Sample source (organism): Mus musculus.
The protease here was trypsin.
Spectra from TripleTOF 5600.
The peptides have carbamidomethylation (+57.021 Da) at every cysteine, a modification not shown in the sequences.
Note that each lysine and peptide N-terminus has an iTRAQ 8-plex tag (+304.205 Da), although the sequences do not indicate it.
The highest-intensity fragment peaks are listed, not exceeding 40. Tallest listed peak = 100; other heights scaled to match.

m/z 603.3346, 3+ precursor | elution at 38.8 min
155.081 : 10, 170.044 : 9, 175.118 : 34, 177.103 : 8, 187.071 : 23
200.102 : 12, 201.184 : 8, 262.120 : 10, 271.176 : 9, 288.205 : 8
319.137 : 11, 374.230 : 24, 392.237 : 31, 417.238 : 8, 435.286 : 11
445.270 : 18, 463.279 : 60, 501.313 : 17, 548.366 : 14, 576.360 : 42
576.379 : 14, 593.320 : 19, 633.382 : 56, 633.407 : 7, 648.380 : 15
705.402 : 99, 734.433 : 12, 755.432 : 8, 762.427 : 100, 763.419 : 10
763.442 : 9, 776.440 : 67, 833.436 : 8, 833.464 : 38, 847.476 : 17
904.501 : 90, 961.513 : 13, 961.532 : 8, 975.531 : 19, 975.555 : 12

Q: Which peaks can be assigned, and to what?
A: 175.118 y1, 288.205 y2, 501.313 y4, 648.380 y5, 705.402 y6, 776.440 y7, 847.476 y8, 975.531 y10, 463.279 b2, 576.360 b3, 633.382 b4, 762.427 b5, 833.464 b6, 904.501 b7, 961.532 b8, 271.176 y2-NH3, 445.270 b2-H2O, 435.286 a2, 548.366 a3, 734.433 a5, 187.071 int. GE, 200.102 int. AAG, 262.120 int. FN, 319.137 int. GFN

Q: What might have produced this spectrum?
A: SALGEAAGAAGFNVLR 99%

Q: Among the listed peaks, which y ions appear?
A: y1, y2, y4, y5, y6, y7, y8 and y10.

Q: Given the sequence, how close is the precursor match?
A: From the calculated m/z, 603.3371, an error of -4.2 ppm follows.

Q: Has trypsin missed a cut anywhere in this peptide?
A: None present.